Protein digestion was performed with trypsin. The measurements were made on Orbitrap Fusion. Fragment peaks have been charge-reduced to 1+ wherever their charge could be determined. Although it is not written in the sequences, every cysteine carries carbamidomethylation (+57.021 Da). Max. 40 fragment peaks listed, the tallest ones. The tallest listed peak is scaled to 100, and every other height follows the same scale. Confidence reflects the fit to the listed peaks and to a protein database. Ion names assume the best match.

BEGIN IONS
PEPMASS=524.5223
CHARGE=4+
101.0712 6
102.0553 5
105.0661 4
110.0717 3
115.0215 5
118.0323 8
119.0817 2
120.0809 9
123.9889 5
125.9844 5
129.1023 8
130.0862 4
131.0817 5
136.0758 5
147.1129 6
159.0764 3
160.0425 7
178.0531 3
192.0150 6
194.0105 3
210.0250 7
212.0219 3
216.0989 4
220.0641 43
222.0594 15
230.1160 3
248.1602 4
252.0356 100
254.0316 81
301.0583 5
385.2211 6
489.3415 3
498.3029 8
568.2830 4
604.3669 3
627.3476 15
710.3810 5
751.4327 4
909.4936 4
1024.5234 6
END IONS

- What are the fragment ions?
  147.1129 y1; 248.1602 y2; 489.3415 y4; 604.3669 y5; 751.4327 y6; 909.4936 y8; 1024.5234 y9; 385.2211 b3; 498.3029 b4; 627.3476 b5; 129.1023 y1-H2O; 130.0862 y1-NH3; 568.2830 y10-NH3^2; 710.3810 b6-H2O; 101.0712 immonium Q; 102.0553 immonium E; 120.0809 immonium F

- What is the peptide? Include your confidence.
  LRDLETQSQDGTFDKLTK - very high